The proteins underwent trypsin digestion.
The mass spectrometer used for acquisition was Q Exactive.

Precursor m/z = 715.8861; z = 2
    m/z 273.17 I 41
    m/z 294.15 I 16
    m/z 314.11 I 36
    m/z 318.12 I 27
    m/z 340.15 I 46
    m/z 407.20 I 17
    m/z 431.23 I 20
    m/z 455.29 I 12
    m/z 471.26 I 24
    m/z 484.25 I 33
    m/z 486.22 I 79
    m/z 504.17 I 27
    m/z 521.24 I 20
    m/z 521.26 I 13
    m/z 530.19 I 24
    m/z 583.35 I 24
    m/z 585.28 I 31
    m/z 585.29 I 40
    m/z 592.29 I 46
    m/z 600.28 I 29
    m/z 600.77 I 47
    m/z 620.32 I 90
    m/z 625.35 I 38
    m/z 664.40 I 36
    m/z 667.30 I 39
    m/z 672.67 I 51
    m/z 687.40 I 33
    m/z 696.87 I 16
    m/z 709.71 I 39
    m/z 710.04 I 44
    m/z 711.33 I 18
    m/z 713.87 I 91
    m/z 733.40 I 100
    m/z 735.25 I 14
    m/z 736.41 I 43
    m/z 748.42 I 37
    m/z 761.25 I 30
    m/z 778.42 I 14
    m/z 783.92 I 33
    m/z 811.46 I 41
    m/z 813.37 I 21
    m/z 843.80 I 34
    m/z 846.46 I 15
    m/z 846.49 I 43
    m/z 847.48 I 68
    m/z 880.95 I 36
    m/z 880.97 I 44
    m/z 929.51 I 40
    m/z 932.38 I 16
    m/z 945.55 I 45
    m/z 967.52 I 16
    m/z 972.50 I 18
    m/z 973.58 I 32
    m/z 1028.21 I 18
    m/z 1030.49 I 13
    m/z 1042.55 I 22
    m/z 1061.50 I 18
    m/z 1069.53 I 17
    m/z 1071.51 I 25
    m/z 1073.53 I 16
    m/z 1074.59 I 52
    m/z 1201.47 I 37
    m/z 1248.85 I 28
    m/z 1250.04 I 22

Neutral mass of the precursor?
Take the m/z, subtract 1.00728, multiply what remains by 2, and you get 1429.758 Da.

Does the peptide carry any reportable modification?
No, there is none to report.

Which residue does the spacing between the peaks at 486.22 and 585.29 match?
A residue mass of 99.07, that of valine (V), matches the observed gap of 99.07.

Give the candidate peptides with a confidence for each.
DIQEVLLVGGMTR, confident

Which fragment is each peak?
  407.20 y3
  521.24 y5
  620.32 y6
  733.40 y7
  846.49 y8
  945.55 y9
  1074.59 y10
  486.22 b4
  585.29 b5
  811.46 b7
  340.15 b3-NH3
  455.29 int EVLL

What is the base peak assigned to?
mz=733.40; ion=y7; description=the last 7 residues (LVGGMTR), charge 1+